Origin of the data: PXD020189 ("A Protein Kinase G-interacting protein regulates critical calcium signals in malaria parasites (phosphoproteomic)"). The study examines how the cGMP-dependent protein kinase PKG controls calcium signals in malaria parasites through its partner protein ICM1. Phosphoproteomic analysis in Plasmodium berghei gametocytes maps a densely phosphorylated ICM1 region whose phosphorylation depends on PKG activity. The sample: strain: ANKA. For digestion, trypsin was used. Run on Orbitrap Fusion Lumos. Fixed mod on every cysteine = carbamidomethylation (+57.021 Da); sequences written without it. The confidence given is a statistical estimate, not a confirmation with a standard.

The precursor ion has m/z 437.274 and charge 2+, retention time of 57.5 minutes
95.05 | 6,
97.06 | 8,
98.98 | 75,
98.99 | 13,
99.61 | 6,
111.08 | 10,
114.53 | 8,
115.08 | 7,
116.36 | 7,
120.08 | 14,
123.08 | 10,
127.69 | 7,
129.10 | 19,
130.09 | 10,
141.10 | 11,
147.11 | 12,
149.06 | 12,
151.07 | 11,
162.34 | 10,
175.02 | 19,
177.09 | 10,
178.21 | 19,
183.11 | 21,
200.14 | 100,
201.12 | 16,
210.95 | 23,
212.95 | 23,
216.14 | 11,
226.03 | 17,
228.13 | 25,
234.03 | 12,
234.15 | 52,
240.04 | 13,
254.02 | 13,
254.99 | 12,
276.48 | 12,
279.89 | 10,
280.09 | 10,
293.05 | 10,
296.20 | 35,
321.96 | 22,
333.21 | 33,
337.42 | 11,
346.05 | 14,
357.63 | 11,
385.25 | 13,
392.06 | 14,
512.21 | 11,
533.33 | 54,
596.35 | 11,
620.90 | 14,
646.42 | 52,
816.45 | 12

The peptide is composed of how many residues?
The peptide is 8 residues long.

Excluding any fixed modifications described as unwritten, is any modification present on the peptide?
Negative.

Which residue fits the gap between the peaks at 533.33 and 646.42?
Difference 113.09, in line with leucine or isoleucine (L/I) (residue mass 113.08).

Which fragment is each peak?
147.11 y1 +K
234.15 y2 +S
333.21 y3 +V
533.33 y5 +SI
646.42 y6 +L
228.13 b2 +NL
129.10 y1-H2O
130.09 y1-NH3
216.14 y2-H2O
200.14 a2

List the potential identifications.
NLLSIVSK
Confidence: almost certain, 99%

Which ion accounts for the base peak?
What appears at m/z 200.14 is a2, namely the first 2 residues (NL), charge 1+, minus CO.